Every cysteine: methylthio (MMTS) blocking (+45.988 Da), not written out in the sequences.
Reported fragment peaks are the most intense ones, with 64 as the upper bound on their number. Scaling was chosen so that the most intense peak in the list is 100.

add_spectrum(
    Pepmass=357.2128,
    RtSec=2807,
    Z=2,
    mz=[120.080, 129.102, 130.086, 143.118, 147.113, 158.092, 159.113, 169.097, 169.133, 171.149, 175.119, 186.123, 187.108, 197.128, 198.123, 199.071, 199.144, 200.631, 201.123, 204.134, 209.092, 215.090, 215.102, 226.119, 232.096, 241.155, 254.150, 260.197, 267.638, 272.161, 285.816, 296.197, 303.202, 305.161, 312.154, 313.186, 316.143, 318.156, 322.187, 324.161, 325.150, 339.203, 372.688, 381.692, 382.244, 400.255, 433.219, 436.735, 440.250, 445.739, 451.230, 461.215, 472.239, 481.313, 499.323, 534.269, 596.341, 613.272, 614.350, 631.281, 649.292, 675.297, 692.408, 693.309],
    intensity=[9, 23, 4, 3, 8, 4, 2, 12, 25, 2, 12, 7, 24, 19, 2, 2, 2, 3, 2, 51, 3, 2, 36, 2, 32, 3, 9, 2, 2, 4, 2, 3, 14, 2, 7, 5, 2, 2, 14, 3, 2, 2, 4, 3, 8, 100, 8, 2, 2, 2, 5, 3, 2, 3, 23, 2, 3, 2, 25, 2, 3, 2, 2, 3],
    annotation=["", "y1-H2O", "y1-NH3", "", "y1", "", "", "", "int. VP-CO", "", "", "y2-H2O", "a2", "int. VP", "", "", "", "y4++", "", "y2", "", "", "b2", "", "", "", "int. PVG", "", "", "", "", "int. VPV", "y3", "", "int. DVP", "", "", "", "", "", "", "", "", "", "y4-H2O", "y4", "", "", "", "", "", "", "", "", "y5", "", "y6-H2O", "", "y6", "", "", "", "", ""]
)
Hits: {"VDVPVGK": "99%"}
Modified residues: none | Calculated monoisotopic mass: 712.4119 Da | Precursor error: -1.2 ppm | Share of listed intensity explained: 68% | Cleavages seen: 6 of 6 | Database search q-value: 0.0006 | Protein match: ATP synthase subunit alpha, mitochondrial (ATPA, P26854) | Position in protein: 96-102 | Taxon: Marchantia polymorpha | Termini: one end was not made by the enzyme | Order taken from the database: none

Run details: Species sampled: Marchantia polymorpha. Enzyme: trypsin. Instrument: Orbitrap Exploris 480; fragmentation: HCD.